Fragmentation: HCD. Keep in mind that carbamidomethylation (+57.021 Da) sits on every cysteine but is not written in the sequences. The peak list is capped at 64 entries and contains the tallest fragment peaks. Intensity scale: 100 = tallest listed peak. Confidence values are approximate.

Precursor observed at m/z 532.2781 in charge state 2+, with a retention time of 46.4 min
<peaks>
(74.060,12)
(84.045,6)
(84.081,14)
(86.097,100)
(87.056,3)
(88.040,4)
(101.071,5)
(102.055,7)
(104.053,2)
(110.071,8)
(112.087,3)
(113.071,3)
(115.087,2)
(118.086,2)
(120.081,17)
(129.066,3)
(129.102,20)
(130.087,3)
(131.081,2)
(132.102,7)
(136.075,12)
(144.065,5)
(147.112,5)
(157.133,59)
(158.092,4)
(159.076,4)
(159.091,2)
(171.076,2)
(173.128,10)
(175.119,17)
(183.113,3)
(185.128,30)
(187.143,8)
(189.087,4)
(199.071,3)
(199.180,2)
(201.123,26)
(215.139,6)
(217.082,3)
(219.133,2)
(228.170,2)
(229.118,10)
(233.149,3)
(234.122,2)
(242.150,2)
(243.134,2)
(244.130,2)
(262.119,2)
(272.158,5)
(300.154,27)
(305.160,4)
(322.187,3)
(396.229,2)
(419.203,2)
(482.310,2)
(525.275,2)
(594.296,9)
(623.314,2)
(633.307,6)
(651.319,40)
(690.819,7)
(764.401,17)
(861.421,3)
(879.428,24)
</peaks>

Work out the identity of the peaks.
immonium L/I 86.097; a2 157.133; y6 651.319; b2 185.128; b3 300.154; int(LD-CO) 201.123; y8 879.428; y1 175.119; y7 764.401; immonium F 120.081; immonium T 74.060; int(LD) 229.118; y5 594.296; y6-H2O 633.307; a3 272.158; immonium D 88.040; y2-NH3 305.160; int(GT) 159.076; y1-NH3 158.092; immonium R-NH3 112.087; y2 322.187; immonium N 87.056; y8-H2O 861.421; y3-NH3 419.203; int(NF-CO) 234.122; int(GT-CO) 131.081; int(NF) 262.119

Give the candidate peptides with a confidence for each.
ALDLGGTNFR
Chance of being right: 0.99

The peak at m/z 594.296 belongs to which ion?
Assignment for m/z 594.296: y5, i.e. the last 5 residues (GTNFR), charge 1+.

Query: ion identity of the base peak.
mz=86.097; ion=immonium L/I; description=the immonium ion of leucine or isoleucine

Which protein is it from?
Hexokinase-3 (HK3, P52790), residues 540 to 549 (shared; other genes: 3).

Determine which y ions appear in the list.
y1, y2, y5, y6, y7 and y8.